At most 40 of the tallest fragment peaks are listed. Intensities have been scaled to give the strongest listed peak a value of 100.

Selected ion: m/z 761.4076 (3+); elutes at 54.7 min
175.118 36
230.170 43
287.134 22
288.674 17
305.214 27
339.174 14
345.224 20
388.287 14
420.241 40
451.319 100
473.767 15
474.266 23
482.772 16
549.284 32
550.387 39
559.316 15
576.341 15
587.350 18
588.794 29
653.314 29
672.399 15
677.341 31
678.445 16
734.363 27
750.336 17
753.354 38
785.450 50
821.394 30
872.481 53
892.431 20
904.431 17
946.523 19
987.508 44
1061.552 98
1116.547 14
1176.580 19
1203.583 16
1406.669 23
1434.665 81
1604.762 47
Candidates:
- [TMTpro]-RDIQEN[Deamidated]DEEAVQVK[TMTpro]: 98%
Elemental formula: C84[13C]14H162N22[15N]4O35; Calculated mass: 2281.2047 Da; Precursor error: -1.6 ppm; Explained intensity: 52%; Cleavages seen: 10 of 13; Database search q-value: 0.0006; From protein: 26S proteasome non-ATPase regulatory subunit 11 (Psmd11, Q8BG32); Position in protein: 33-46; Protein's organism: Mus musculus; Observed mass: 2281.201 Da
Fragment ions:
| m/z | ion |
|---|---|
| 288.674 | b2 2+ |
| 305.214 | whole tag |
| 451.319 | y1 |
| 473.767 | b5 2+ |
| 550.387 | y2 |
| 559.316 | b2-NH3 |
| 576.341 | b2 |
| 588.794 | b7 2+ |
| 653.314 | b8 2+ |
| 672.399 | b3-NH3 |
| 678.445 | y3 |
| 753.354 | b10 2+ |
| 946.523 | b5 |
| 1061.552 | b6 |
| 1176.580 | b7 |
| 1406.669 | a9 |
| 1434.665 | b9 |
| 1604.762 | b11 |

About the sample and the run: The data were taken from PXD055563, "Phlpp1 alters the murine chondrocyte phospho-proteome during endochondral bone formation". Sample from Mus musculus. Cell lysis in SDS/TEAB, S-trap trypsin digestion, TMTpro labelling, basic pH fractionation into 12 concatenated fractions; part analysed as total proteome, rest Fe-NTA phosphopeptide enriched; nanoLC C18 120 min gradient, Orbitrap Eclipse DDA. Sample conditions: material: chondrocytes; extract: total protein (unenriched); fraction: 11. Protein cleavage by trypsin.